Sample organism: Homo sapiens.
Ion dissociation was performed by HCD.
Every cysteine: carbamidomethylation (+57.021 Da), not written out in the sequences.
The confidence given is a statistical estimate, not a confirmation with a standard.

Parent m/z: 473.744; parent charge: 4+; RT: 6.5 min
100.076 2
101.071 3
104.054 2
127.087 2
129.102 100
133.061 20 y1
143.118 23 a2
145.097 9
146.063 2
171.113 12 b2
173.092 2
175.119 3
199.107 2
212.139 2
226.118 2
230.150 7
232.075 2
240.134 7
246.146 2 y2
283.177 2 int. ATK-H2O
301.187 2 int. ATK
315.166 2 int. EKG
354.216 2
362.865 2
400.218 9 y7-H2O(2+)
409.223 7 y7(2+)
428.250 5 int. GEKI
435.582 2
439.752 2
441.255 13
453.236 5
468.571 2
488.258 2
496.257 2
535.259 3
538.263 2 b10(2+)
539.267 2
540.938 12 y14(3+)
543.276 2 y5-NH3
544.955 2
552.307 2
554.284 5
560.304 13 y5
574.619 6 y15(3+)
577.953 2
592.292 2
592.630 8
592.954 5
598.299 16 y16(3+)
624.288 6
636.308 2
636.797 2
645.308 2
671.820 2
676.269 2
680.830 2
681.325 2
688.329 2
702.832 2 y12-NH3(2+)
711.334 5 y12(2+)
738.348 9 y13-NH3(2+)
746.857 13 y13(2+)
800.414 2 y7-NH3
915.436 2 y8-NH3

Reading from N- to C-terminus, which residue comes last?
It is asparagine (N).

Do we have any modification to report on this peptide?
No, there is none to report.

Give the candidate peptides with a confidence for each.
VATKACSNKDEKGEKIN [very high]

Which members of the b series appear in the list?
b2 and b10.

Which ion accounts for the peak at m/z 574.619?
m/z 574.619, ion y15(3+), the last 15 residues (TKACSNKDEKGEKIN), charge 3+.

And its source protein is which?
A-kinase anchor protein 4 (AKAP4, Q5JQC9), residues 518 to 534.